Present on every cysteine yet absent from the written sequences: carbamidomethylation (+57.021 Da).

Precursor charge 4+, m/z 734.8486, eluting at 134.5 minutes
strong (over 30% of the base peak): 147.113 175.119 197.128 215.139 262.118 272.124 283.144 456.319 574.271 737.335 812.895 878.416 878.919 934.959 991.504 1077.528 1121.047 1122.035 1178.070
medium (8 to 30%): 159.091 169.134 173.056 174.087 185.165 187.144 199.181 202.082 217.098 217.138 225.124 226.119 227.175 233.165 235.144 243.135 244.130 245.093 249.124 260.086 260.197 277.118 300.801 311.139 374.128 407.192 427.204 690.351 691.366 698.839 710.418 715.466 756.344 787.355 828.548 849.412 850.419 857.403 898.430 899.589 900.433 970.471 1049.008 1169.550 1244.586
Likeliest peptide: GDVYFNSGDLLMIDRENFIYFHDR
Posterior probability: 99%
Alternatives: none close
Mods: none | Calculated monoisotopic mass: 2935.3599 Da | Error: +1.8 ppm | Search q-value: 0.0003 | Measured neutral mass: 2935.365 Da | Order taken from the database: G1-D2, Y4-F5, R15-F18, H22-D23
Peak assignments: 272.124 b3, 283.144 internal YF-CO, 878.919 y13++ iso1, 737.335 y5, 175.119 y1, 878.416 y13++, 934.959 y14++, 1121.047 y18++, 1077.528 y17++, 574.271 y4, 262.118 internal FN, 1178.070 y19++, 991.504 y15++, 812.895 y12++, 311.139 internal YF, 244.130 a3, 260.086 internal SGD, 756.344 y11++, 698.839 y10++, 850.419 y6, 173.056 b2, 427.204 y3, 202.082 internal NS, 1049.008 y16++, 1169.550 y19-NH3++, 227.175 internal LL, 374.128 internal NSGD, 199.181 internal LL-CO, 174.087 internal NS-CO

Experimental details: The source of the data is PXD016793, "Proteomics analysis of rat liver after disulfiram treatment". The sample was sourced from Rattus norvegicus. Sample details: strain: Sprague-Dawley; material: liver; treatment: disulfiram; dose: 100 mg/kg body weight; medium: standard diet; time: 12 weeks. The protein sample was treated with trypsin for digestion. Data were collected with HCD fragmentation on Q Exactive.